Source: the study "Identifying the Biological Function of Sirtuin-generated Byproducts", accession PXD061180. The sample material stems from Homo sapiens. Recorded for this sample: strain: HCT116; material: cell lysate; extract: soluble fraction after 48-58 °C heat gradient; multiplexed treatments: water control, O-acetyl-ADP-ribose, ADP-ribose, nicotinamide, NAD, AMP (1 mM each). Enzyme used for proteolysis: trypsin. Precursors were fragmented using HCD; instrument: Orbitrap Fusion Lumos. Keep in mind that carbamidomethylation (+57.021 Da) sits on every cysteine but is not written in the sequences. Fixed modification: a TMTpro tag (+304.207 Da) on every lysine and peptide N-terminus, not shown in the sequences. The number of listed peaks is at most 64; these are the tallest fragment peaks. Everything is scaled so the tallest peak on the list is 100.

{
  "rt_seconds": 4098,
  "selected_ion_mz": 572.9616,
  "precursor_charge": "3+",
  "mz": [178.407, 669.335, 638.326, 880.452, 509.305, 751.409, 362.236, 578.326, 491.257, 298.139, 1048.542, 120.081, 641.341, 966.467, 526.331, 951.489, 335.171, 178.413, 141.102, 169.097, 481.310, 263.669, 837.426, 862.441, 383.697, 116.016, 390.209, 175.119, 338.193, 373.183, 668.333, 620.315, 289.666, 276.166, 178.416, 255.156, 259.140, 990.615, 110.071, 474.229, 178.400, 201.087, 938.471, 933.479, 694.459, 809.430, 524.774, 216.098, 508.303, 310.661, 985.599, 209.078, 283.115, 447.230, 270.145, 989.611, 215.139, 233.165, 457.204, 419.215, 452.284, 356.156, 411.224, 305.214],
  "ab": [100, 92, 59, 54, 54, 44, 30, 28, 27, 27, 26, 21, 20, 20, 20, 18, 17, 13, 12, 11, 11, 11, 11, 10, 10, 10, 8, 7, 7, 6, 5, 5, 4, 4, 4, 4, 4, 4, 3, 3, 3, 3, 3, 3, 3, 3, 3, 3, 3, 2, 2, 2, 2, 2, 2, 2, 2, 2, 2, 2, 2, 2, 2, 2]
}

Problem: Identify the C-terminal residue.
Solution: R, arginine.

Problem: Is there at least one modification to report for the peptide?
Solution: Nope.

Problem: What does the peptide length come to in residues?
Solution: Residue count: 12.

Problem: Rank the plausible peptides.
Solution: GFCPAELFTNTR (confidence 99%)

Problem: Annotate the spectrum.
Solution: 120.081 (imm. F) | 141.102 (internal PA-CO) | 169.097 (internal PA) | 175.119 (y1) | 201.087 (internal AE) | 216.098 (internal TN) | 259.140 (y2-NH3) | 276.166 (y2) | 298.139 (internal PAE) | 305.214 (whole tag) | 310.661 (y5-H2O++) | 362.236 (b1) | 373.183 (y3-NH3) | 390.209 (y3) | 411.224 (internal PAEL) | 474.229 (y4-NH3) | 481.310 (a2) | 491.257 (y4) | 509.305 (b2) | 524.774 (y9++) | 620.315 (y5-H2O) | 638.326 (y5) | 641.341 (a3) | 669.335 (b3) | 751.409 (y6) | 809.430 (a5) | 837.426 (b5) | 862.441 (y7-H2O) | 880.452 (y7) | 933.479 (y8-H2O) | 938.471 (a6) | 951.489 (y8) | 966.467 (b6) | 1048.542 (y9)

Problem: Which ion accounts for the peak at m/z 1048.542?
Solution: m/z 1048.542 is due to y9, that is, the last 9 residues (PAELFTNTR), charge 1+.